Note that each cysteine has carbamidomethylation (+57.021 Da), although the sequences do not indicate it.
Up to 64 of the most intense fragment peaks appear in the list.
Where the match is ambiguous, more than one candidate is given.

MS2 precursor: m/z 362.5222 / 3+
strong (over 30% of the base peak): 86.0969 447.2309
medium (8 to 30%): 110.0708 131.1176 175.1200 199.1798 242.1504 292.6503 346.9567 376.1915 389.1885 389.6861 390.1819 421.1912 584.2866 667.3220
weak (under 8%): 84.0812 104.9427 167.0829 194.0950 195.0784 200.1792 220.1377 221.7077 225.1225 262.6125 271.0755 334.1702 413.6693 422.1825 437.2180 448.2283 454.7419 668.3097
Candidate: ILQM(ox)HANSR
Est. probability: 95%
Other contenders: none found
Modifications: oxidation on M4
Intensity explained: 65%
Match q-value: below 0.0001
Source protein: Elongation factor G (fusA, Q04MH7)
Protein positions: 354-362
Order not fixed by the main ion series: I1-M4, N7-S8
Fragment annotation: imm(L/I) at 86.0969 | imm(H) at 110.0708 | y1 at 175.1200 | a2 at 199.1798 | int(LQ) at 242.1504 | y5 2+ at 292.6503 | y3 at 376.1915 | int(LQM(ox)) at 389.1885 | y7-H2O 2+ at 421.1912 | y4 at 447.2309 | y5 at 584.2866 | y6-CH4SO at 667.3220

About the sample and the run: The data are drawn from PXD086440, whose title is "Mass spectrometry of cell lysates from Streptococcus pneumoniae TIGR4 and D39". The study covers Streptococcus pneumoniae TIGR4 and Streptococcus pneumoniae D39. Conditions of this sample: strain: D39; genotype: wild type; material: cell lysate; extract: size-exclusion fractions 4-5, >10 kDa, SDS-PAGE band. The sample was digested using trypsin. Acquired on Q Exactive HF.